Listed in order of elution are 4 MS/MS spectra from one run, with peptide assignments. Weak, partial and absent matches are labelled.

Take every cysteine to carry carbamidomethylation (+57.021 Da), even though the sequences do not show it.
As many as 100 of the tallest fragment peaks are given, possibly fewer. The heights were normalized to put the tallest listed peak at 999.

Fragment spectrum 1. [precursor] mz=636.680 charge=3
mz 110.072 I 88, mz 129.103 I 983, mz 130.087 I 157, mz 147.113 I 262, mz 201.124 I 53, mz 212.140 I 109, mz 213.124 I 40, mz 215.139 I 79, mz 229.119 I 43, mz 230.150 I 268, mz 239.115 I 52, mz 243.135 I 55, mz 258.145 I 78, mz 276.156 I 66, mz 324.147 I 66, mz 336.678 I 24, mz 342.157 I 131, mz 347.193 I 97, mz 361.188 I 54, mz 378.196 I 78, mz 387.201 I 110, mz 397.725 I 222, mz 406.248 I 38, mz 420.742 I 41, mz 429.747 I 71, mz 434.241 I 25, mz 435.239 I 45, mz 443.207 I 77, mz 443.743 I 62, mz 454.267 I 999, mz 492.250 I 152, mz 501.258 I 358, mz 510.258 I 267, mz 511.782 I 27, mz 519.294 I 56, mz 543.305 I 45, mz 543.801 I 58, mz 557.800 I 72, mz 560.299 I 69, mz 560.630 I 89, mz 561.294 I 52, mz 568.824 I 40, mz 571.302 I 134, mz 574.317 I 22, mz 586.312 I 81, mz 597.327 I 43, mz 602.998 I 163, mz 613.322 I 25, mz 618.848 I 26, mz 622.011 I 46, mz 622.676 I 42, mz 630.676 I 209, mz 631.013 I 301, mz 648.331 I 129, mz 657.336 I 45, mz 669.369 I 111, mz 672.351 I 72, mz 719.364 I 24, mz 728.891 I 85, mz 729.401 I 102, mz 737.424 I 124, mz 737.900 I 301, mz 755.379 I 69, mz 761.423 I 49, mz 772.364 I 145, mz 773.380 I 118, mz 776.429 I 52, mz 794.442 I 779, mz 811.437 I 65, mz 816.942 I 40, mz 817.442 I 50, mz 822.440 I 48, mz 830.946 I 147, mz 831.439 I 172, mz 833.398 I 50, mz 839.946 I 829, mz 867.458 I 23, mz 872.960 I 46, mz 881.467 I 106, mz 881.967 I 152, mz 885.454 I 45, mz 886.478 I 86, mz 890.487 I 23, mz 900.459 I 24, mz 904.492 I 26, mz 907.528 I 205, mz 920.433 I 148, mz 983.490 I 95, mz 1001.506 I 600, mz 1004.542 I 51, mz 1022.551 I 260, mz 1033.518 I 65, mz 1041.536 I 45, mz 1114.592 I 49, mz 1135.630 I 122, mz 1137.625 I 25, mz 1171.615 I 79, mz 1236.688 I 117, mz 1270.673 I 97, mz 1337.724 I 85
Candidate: TKGFHTTIDIGVKYAEK
Posterior probability: 0.99
Fragment annotation: 110.072 [Imm-H]; 129.103 [y1-18]; 130.087 [y1-17]; 147.113 [y1]; 201.124 [int ID-28]; 212.140 [b2-18]; 213.124 [b2-17]; 215.139 [int TI]; 229.119 [int ID]; 230.150 [b2]; 239.115 [int HT]; 258.145 [y2-18]; 276.156 [y2]; 336.678 [b6(2+)]; 342.157 [int GFH]; 347.193 [y3]; 378.196 [b7-18(2+)]; 387.201 [b7(2+)]; 397.725 [y7(2+)]; 406.248 [a4]; 434.241 [b4]; 443.207 [int GFHT]; 443.743 [b8(2+)]; 454.267 [y8(2+)]; 492.250 [y4-18]; 501.258 [b9(2+)]; 510.258 [y4]; 511.782 [y9(2+)]; 543.305 [a5]; 557.800 [b10(2+)]; 560.299 [y15(3+)]; 560.630 [y15(3+) 13C]; 571.302 [b5]; 586.312 [b11(2+)]; 602.998 [y16(3+)]; 618.848 [y11(2+)]; 630.676 [precursor-18(3+)]; 631.013 [precursor-18(3+) 13C]; 669.369 [y12(2+)]; 672.351 [b6]; 728.891 [y13-18(2+)]; 737.424 [y6]; 737.900 [y13(2+)]; 755.379 [b7-18]; 776.429 [y7-18]; 794.442 [y7]; 811.437 [y14(2+)]; 816.942 [b15(2+)]; 817.442 [b15(2+) 13C]; 830.946 [y15-18(2+)]; 831.439 [y15-17(2+)]; 839.946 [y15(2+)]; 881.467 [b16(2+)]; 881.967 [b16(2+) 13C]; 886.478 [b8]; 907.528 [y8]; 983.490 [b9-18]; 1001.506 [b9]; 1004.542 [y9-18]; 1022.551 [y9]; 1114.592 [b10]; 1135.630 [y10]; 1171.615 [b11]; 1236.688 [y11]; 1270.673 [b12]; 1337.724 [y12]

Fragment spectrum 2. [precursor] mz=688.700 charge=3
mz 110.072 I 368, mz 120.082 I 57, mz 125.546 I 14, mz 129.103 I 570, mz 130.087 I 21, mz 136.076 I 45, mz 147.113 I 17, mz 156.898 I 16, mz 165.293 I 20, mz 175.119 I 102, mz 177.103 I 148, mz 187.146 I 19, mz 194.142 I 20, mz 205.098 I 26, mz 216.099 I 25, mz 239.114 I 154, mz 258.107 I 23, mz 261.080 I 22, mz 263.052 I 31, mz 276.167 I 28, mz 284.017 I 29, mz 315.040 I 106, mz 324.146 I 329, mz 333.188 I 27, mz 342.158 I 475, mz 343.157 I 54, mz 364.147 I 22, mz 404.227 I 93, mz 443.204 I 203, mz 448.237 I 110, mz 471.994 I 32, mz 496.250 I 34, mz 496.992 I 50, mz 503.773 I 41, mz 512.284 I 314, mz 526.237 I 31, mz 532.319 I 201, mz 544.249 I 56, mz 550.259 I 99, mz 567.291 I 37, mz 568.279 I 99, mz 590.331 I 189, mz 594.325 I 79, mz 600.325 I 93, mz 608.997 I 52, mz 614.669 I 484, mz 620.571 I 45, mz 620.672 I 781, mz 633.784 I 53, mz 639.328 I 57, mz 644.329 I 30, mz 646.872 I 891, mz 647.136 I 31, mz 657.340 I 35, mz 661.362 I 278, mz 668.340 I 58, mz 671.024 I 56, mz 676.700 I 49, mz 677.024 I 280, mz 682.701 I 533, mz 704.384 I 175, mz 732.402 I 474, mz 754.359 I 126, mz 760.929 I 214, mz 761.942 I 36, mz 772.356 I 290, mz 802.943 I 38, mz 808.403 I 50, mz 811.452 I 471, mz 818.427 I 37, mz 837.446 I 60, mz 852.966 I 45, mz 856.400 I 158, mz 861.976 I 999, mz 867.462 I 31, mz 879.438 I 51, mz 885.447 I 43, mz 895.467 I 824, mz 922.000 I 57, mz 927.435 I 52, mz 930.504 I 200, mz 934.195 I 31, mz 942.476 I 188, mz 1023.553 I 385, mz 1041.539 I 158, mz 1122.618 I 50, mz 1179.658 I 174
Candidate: GFHTTIDIGVKYAEKQTR
Posterior probability: 0.99
Fragment annotation: 110.072 [Imm-H]; 120.082 [Imm-F]; 136.076 [Imm-Y]; 175.119 [y1]; 177.103 [a2]; 205.098 [b2]; 239.114 [int HT]; 276.167 [y2]; 324.146 [b3-18]; 342.158 [b3]; 404.227 [y3]; 443.204 [b4]; 448.237 [y7(2+)]; 503.773 [y8-17(2+)]; 512.284 [y8(2+)]; 526.237 [b5-18]; 532.319 [y4]; 544.249 [b5]; 590.331 [y10(2+)]; 620.672 [y16(3+)]; 639.328 [b6-18]; 646.872 [y11(2+)]; 657.340 [b6]; 661.362 [y5]; 682.701 [precursor-18(3+)]; 704.384 [y12(2+)]; 732.402 [y6]; 754.359 [b7-18]; 760.929 [y13(2+)]; 772.356 [b7]; 802.943 [y14-17(2+)]; 811.452 [y14(2+)]; 852.966 [y15-18(2+)]; 861.976 [y15(2+)]; 885.447 [b8]; 895.467 [y7]; 922.000 [y16-17(2+)]; 930.504 [y16(2+)]; 942.476 [b9]; 1023.553 [y8]; 1041.539 [b10]; 1122.618 [y9]; 1179.658 [y10]

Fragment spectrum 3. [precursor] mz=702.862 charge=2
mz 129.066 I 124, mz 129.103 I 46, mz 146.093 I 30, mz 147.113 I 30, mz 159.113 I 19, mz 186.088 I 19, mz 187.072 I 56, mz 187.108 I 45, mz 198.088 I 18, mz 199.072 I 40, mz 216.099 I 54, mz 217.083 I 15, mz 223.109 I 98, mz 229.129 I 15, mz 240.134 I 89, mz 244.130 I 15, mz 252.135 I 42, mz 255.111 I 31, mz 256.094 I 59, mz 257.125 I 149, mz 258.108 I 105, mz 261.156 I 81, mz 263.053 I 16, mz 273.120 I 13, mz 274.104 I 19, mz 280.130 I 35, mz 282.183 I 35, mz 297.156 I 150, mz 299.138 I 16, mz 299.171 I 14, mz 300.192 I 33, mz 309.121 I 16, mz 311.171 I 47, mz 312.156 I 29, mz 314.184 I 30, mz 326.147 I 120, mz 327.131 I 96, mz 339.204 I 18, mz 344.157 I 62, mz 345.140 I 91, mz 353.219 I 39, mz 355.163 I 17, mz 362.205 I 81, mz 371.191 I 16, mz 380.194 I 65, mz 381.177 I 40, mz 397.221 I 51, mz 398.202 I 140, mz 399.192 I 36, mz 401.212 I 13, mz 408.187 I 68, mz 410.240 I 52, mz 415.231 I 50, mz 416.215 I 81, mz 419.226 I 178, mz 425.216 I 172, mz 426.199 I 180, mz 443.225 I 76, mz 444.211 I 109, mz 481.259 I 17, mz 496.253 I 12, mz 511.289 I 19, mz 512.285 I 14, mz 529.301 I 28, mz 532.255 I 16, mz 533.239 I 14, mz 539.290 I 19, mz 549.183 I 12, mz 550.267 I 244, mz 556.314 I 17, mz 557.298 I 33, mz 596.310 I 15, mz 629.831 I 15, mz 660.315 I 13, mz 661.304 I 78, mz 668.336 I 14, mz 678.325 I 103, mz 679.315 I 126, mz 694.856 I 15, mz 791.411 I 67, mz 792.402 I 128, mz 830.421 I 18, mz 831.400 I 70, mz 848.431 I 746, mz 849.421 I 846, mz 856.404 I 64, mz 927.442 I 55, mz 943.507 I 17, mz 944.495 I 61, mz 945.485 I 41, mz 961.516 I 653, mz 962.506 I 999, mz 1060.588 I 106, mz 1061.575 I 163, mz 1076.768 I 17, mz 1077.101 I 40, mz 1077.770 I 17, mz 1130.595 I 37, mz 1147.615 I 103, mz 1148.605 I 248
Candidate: AGQ[+0.9840]SVIGLQMGTNK
Posterior probability: 0.70
Also possible: AGQSVIGLQMGTNK isolated at M+1 (prob. 0.25)
Fragment annotation (best match): 129.066 [b2]; 129.103 [y1-18]; 147.113 [y1]; 159.113 [int SV-28]; 187.072 [int GQ[+0.9840]]; 187.108 [int SV]; 198.088 [int TN-18]; 199.072 [int Q[+0.9840]S-18]; 216.099 [int TN]; 217.083 [int Q[+0.9840]S]; 244.130 [y2-17]; 255.111 [int GTN-18]; 256.094 [int GQ[+0.9840]S-18]; 258.108 [b3]; 261.156 [y2]; 273.120 [int GTN]; 274.104 [int GQ[+0.9840]S]; 282.183 [int SVI-18]; 299.171 [int GLQ]; 300.192 [int SVI]; 327.131 [b4-18]; 345.140 [b4]; 362.205 [y3]; 401.212 [y4-18]; 416.215 [a5]; 419.226 [y4]; 426.199 [b5-18]; 444.211 [b5]; 481.259 [y9(2+)]; 529.301 [a6]; 532.255 [y5-18]; 533.239 [y5-17]; 539.290 [b6-18]; 550.267 [y5]; 557.298 [b6]; 596.310 [b7-18]; 629.831 [y12-18(2+)]; 660.315 [y6-18]; 661.304 [y6-17]; 678.325 [y6]; 791.411 [y7]; 830.421 [y8-18]; 831.400 [y8-17]; 848.431 [y8]; 943.507 [y9-18]; 944.495 [y9-17]; 961.516 [y9]; 1060.588 [y10]; 1130.595 [y11-17]; 1147.615 [y11]

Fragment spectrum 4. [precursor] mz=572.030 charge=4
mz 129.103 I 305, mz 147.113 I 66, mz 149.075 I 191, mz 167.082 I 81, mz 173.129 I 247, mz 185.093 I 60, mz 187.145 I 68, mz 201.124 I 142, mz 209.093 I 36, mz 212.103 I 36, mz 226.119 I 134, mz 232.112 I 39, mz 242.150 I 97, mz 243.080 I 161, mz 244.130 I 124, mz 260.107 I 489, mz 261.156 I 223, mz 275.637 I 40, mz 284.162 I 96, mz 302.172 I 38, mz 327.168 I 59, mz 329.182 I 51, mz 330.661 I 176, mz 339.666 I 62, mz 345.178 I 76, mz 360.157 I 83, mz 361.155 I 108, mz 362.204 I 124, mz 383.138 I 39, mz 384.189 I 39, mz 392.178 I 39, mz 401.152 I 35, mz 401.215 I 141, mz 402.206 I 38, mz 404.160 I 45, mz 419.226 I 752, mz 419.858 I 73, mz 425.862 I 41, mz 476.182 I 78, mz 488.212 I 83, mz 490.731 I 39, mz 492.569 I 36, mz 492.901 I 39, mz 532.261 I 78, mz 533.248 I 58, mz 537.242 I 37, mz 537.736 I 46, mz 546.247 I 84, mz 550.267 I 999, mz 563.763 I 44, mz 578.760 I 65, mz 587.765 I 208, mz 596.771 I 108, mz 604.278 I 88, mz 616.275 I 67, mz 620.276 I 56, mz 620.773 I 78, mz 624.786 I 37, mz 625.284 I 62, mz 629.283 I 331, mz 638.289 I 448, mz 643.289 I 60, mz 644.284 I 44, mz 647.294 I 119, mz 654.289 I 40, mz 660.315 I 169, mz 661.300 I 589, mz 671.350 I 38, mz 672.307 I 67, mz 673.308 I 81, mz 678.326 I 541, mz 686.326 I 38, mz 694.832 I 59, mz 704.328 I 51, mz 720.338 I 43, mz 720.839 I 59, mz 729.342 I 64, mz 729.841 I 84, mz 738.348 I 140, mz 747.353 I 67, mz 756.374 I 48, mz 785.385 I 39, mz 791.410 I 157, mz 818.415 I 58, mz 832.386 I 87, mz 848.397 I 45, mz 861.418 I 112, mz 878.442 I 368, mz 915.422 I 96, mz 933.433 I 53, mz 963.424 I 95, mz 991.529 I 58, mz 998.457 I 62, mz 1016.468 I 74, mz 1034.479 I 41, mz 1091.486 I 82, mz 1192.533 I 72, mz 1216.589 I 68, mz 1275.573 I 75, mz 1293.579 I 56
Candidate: MQTDKPFDQTTISLQMGTNK isolated at M+1
Posterior probability: 0.90
Fragment annotation: 129.103 [y1-18]; 147.113 [y1]; 173.129 [int IS-28]; 201.124 [int IS]; 232.112 [a2]; 242.150 [int LQ]; 243.080 [b2-17]; 244.130 [y2-17]; 260.107 [b2]; 261.156 [y2]; 275.637 [y5(2+)]; 284.162 [int TIS-18]; 302.172 [int TIS]; 329.182 [int SLQ]; 330.661 [y6-18(2+)]; 339.666 [y6(2+)]; 345.178 [y3-17]; 360.157 [int PFD]; 361.155 [b3]; 362.204 [y3]; 401.215 [y4-18]; 404.160 [int MGTN]; 419.226 [y4]; 476.182 [b4]; 488.212 [int PFDQ]; 532.261 [y5-18]; 537.242 [b9-18(2+)]; 537.736 [b9-17(2+)]; 546.247 [b9(2+)]; 550.267 [y5]; 587.765 [b10-18(2+)]; 596.771 [b10(2+)]; 604.278 [b5]; 638.289 [b11-18(2+)]; 647.294 [b11(2+)]; 660.315 [y6-18]; 661.300 [y6-17]; 678.326 [y6]; 694.832 [b12-18(2+)]; 738.348 [b13-18(2+)]; 747.353 [b13(2+)]; 791.410 [y7]; 848.397 [b7]; 861.418 [y8-17]; 878.442 [y8]; 963.424 [b8]; 991.529 [y9]; 1091.486 [b9]; 1192.533 [b10]; 1275.573 [b11-18]; 1293.579 [b11]

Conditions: The sample material stems from Homo sapiens. Protease: trypsin. Fragment ions were generated by HCD.